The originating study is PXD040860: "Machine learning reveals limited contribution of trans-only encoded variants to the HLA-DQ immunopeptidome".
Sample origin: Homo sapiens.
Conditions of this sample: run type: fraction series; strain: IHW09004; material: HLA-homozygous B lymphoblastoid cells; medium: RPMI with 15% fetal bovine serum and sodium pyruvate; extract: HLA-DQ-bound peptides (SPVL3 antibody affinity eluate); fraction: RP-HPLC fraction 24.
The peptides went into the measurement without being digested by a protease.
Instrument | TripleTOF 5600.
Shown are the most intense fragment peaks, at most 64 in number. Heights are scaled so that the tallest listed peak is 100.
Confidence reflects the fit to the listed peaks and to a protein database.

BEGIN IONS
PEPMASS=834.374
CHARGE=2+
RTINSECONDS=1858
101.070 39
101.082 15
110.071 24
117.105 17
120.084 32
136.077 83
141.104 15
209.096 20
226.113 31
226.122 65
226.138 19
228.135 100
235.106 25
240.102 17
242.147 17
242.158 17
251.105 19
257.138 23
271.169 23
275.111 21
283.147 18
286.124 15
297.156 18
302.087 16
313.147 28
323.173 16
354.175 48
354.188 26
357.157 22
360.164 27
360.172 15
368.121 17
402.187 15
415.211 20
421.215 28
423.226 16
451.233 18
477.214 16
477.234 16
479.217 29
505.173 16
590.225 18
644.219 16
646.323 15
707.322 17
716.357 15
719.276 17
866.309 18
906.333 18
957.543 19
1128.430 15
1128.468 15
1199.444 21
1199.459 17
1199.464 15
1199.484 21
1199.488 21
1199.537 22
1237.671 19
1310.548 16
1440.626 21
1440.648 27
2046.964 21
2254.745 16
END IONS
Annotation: {"immonium Q": 101.070, "immonium H": 110.071, "b2": 228.135, "y3": 360.164, "y5": 590.225, "y6": 719.276, "y7": 866.309, "y9": 1128.430, "y10": 1199.464, "y11-NH3": 1310.548, "y12": 1440.626}
Proposed sequence: VQLQAFDFEDDHFG - secure, 99%
Modifications: none
Elemental formula: C76H102N18O25
Share of listed intensity explained: 21%
Backbone bonds with an ion: 7 of 13
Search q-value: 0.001
Organism: Homo sapiens
Measured neutral mass: 1666.733 Da
Stretches of unproven order: V1-Q2, L3-Q4, F6-D7, H12-G14